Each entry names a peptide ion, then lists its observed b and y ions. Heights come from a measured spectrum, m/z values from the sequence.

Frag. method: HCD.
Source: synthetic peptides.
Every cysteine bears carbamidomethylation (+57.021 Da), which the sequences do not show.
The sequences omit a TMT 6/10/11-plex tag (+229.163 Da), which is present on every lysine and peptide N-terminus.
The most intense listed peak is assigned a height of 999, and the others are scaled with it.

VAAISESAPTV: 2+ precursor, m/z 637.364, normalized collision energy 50
118.086 = 40 = y1+
219.134 = 290 = y2+
316.187 = 130 = y3+
329.239 = 460 = b1+
400.276 = 689 = b2+
471.313 = 999 = b3+
584.397 = 320 = b4+
671.429 = 180 = b5+
800.472 = 80 = b6+
887.504 = 20 = b7+

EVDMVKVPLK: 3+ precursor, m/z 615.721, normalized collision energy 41
359.213 = 350 = b1+
376.276 = 509 = y1+
458.281 = 110 = b2+
489.360 = 100 = y2+
521.873 = 50 = y5++
571.407 = 40 = y6++
573.308 = 629 = b3+
580.841 = 480 = b6++
586.413 = 999 = y3+
630.375 = 160 = b7++
636.928 = 110 = y7++
685.481 = 200 = y4+
694.441 = 40 = y8++
704.349 = 300 = b4+
735.444 = 40 = b9++
743.975 = 30 = y9++
803.417 = 250 = b5+
1160.675 = 50 = b6+
1259.743 = 20 = b7+

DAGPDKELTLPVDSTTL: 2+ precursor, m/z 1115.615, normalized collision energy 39
132.102 = 62 = y1+
233.150 = 206 = y2+
334.197 = 10 = y3+
345.197 = 999 = b1+
416.234 = 350 = b2+
473.256 = 309 = b3+
570.308 = 51 = b4+
642.864 = 752 = b8++
685.335 = 865 = b5+
693.387 = 937 = b9++
732.377 = 51 = y7+
749.930 = 401 = b10++
798.456 = 62 = b11++
847.990 = 41 = b12++
905.504 = 134 = b13++
949.020 = 21 = b14++
1042.593 = 82 = b6+
1171.636 = 154 = b7+
1284.720 = 93 = b8+
1385.768 = 72 = b9+
1498.852 = 41 = b10+

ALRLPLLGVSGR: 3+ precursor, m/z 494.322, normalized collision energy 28
175.119 = 380 = y1+
285.700 = 999 = b3++
319.172 = 150 = y3+
342.242 = 599 = b4++
399.745 = 370 = y8++
418.241 = 140 = y4+
447.310 = 330 = b6++
475.262 = 979 = y5+
503.852 = 609 = b7++
532.363 = 310 = b8++
581.897 = 739 = b9++
588.346 = 859 = y6+
590.880 = 120 = y11++
625.413 = 659 = b10++
653.924 = 769 = b11++
701.430 = 130 = y7+
798.483 = 509 = y8+
911.567 = 160 = y9+

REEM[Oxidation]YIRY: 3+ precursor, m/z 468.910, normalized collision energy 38
182.081 = 150 = y1+
193.639 = 240 = b1++
258.161 = 230 = b2++
307.668 = 60 = y4++
322.682 = 619 = b3++
338.182 = 270 = y2+
396.200 = 190 = b4++
451.266 = 999 = y3+
477.731 = 190 = b5++
612.324 = 40 = b7++
614.330 = 699 = y4+
644.357 = 30 = b3+
761.365 = 30 = y5+

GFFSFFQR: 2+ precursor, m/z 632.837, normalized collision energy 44
175.119 = 999 = y1+
287.192 = 380 = b1+
303.178 = 110 = y2+
434.260 = 519 = b2+
450.246 = 100 = y3+
581.328 = 460 = b3+
597.314 = 60 = y4+
668.361 = 789 = b4+
684.346 = 90 = y5+
815.429 = 230 = b5+
831.415 = 50 = y6+
962.497 = 40 = b6+
978.483 = 30 = y7+

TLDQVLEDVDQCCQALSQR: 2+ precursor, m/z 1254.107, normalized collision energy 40
175.119 = 200 = y1+
303.178 = 40 = y2+
331.218 = 340 = b1+
390.210 = 90 = y3+
444.302 = 140 = b2+
503.294 = 80 = y4+
559.329 = 999 = b3+
574.331 = 60 = y5+
687.387 = 559 = b4+
702.389 = 60 = y6+
786.456 = 360 = b5+
862.420 = 60 = y7+
899.540 = 170 = b6+
1022.451 = 40 = y8+
1028.583 = 120 = b7+
1143.609 = 250 = b8+
1150.509 = 440 = y9+
1242.678 = 50 = b9+
1265.536 = 80 = y10+
1357.705 = 90 = b10+
1364.604 = 230 = y11+
1479.631 = 70 = y12+
1608.674 = 60 = y13+
1721.758 = 100 = y14+

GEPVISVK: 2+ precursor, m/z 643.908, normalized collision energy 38
287.192 = 310 = b1+
376.276 = 579 = y1+
416.234 = 999 = b2+
475.344 = 170 = y2+
513.287 = 110 = b3+
562.376 = 390 = y3+
612.355 = 270 = b4+
675.460 = 180 = y4+
725.440 = 160 = b5+
774.529 = 30 = y5+
812.472 = 110 = b6+
871.581 = 310 = y6+
911.540 = 50 = b7+
1000.624 = 20 = y7+

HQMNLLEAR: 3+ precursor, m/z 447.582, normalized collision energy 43
175.119 = 380 = y1+
184.118 = 200 = b1++
246.156 = 589 = y2+
248.147 = 539 = b2++
313.668 = 40 = b3++
367.229 = 999 = b1+
370.689 = 80 = b4++
375.199 = 230 = y3+
427.231 = 20 = b5++
488.283 = 200 = y4+
495.288 = 330 = b2+
601.367 = 70 = y5+
626.328 = 40 = b3+
715.410 = 60 = y6+
740.371 = 50 = b4+
846.450 = 10 = y7+

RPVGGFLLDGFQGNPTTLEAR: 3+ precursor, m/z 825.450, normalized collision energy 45
175.119 = 869 = y1+
193.639 = 30 = b1++
246.156 = 999 = y2+
291.700 = 20 = b3++
320.211 = 20 = b4++
348.721 = 260 = b5++
375.199 = 270 = y3+
386.271 = 519 = b1+
394.219 = 20 = y7++
422.256 = 500 = b6++
478.798 = 440 = b7++
488.283 = 210 = y4+
535.340 = 110 = b8++
582.393 = 30 = b3+
589.330 = 320 = y5+
592.853 = 659 = b9++
621.364 = 180 = b10++
639.414 = 50 = b4+
690.378 = 240 = y6+
694.898 = 30 = b11++
696.435 = 270 = b5+
787.431 = 599 = y7+
843.504 = 470 = b6+
901.474 = 60 = y8+
956.588 = 240 = b7+
958.495 = 290 = y9+
1184.699 = 340 = b9+
1233.622 = 20 = y11+
1241.720 = 100 = b10+
1290.644 = 70 = y12+

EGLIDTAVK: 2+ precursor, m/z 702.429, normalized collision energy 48
359.213 = 599 = b1+
376.276 = 699 = y1+
416.234 = 999 = b2+
475.344 = 240 = y2+
529.318 = 789 = b3+
546.381 = 110 = y3+
642.402 = 180 = b4+
647.429 = 190 = y4+
757.429 = 609 = b5+
762.456 = 60 = y5+
858.477 = 160 = b6+
875.540 = 20 = y6+
929.514 = 60 = b7+
1028.583 = 20 = b8+
1045.646 = 20 = y8+